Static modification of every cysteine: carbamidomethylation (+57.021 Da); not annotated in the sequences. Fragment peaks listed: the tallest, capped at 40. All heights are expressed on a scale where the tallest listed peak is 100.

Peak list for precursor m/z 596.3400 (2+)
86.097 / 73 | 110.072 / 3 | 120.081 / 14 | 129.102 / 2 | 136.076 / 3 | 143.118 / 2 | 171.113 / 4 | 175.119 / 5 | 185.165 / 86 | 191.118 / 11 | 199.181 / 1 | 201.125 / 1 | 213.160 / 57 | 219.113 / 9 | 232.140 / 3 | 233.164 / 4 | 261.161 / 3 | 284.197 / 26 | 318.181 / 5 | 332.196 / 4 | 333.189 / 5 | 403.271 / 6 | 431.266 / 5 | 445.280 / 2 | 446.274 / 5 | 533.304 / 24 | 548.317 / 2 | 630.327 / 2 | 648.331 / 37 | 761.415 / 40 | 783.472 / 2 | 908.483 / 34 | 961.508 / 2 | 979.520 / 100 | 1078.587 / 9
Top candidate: IVAFLDSLTGR
Posterior probability: 99%
Theoretical neutral mass: 1190.6659 Da | Precursor error: -0.4 ppm | Matched intensity: 97% | Bond coverage: 10 of 10 | Precursor neutral mass: 1190.665 Da | Residues whose order the peaks leave open: none
Explained peaks: 979.520 is y(9), 185.165 is a(2), 86.097 is imm L/I, 213.160 is b(2), 761.415 is y(7), 648.331 is y(6), 908.483 is y(8), 284.197 is b(3), 533.304 is y(5), 120.081 is imm F, 191.118 is internal-AF-CO, 219.113 is internal-AF, 1078.587 is y(10), 403.271 is a(4), 333.189 is y(3), 175.119 is y(1), 318.181 is internal-VAF, 431.266 is b(4), 446.274 is y(4), 332.196 is internal-AFL, 171.113 is internal-VA, 233.164 is internal-FL-CO, 261.161 is internal-FL, 232.140 is y(2), 143.118 is internal-VA-CO, 961.508 is y(9)-H2O, 201.125 is internal-SL

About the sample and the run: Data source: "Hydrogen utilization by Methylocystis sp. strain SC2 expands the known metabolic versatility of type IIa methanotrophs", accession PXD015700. The specimen is from Methylocystis hydrogenophila. Experimental condition: strain: SC2; material: cells. Protease for the digest: trypsin. Spectra were acquired on Q Exactive.